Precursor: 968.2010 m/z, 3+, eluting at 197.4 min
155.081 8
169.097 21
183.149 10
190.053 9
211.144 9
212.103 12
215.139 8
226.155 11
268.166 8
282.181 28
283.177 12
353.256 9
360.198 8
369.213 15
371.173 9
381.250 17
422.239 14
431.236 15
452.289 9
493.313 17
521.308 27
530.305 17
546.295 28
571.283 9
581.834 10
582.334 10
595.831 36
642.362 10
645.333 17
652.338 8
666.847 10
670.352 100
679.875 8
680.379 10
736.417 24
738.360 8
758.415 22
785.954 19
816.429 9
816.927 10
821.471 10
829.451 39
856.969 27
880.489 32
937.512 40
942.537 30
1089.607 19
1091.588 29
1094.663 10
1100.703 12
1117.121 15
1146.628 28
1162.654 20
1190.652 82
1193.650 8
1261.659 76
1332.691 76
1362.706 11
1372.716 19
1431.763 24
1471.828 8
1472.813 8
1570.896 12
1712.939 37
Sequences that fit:
1) ERGEVVPLGPGVPALVAN(deam)GFLALDVAANR | 99%
Mods: deamidation on N18; Calculated monoisotopic mass: 2901.5712 Da; Mass error: +3.4 ppm; Matched intensity: 84%; Protein match: Uncharacterized protein KIAA2013 (KIAA2013, Q8IYS2); Taxon: Homo sapiens; Neutral mass: 2901.581 Da
Fragment ions:
155.081 internal GP
169.097 internal PA
183.149 internal PL-CO
211.144 internal PL
212.103 internal GPG
268.166 internal PLG
282.181 internal PAL
360.198 y3
381.250 internal VPAL
422.239 internal PLGPG
431.236 y4
452.289 internal PALVA
521.308 internal PLGPGV
530.305 y5
546.295 b11++
571.283 b5
595.831 b12++
642.362 a6
645.333 y6
652.338 b6-H2O
666.847 y13++
670.352 b6
679.875 b14++
680.379 b14++ isotope
736.417 b15++
758.415 y7
785.954 b16++
821.471 b17++
829.451 y8
856.969 y17++
880.489 b8
937.512 b9
942.537 y9
1089.607 y10
1091.588 b11
1117.121 y23++
1146.628 y11
1162.654 a12
1190.652 b12
1261.659 y12
1332.691 y13
1431.763 y14
1471.828 b15
1570.896 b16
1712.939 y17

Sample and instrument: Taxon: Homo sapiens. Recorded for this sample: material: prostate tissue, FFPE radical prostatectomy; extract: whole cell protein extract, FASP digest; method: super-SILAC spike-in, SAX fractionation, Q Exactive. Enzyme used for proteolysis: trypsin. The data were collected using HCD fragmentation.